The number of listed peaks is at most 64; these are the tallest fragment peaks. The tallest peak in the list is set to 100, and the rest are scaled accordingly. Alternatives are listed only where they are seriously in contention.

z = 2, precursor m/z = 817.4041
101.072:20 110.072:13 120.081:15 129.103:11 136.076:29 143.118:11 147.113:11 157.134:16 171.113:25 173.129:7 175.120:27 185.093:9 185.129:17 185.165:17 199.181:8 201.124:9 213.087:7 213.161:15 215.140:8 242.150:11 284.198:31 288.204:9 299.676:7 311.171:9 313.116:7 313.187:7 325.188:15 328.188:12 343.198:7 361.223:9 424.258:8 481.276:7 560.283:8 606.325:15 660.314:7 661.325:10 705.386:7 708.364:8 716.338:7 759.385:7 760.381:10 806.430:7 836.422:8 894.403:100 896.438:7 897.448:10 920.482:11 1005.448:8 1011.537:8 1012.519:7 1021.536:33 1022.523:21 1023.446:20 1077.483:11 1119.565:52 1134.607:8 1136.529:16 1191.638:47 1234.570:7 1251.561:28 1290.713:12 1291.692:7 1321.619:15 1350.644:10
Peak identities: y1 +R (175.120), y5 (708.364), y6 +Q (836.422), y7 +W (1022.523), y8 +P (1119.565), y8++ (560.283), y9 +D (1234.570), y10 +S (1321.619), y10++ (661.325), b2 +AL (185.129), b3 +Q (313.187), y11-H2O++ (716.338), a2 (157.134), imm Q (101.072), imm Y (136.076)
Peptide matches:
1. ALQSDPWQQELYR: firm, 99%
Modifications: none
Calculated monoisotopic mass: 1632.7896 Da
Bonds covered: 8 of 12
Protein: Very long-chain specific acyl-CoA dehydrogenase, mitochondrial (ACADVL, P49748)
Residues: 620-632
Neutral mass: 1632.794 Da
Termini: one end was not made by the enzyme
Order not shown by the fragments: A1-L2, Q9-Y12

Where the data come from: The sample was sourced from Homo sapiens. Conditions of this sample: strain: U-2 OS; material: cells. Proteolytic enzyme: trypsin. Acquired on Q Exactive HF with HCD.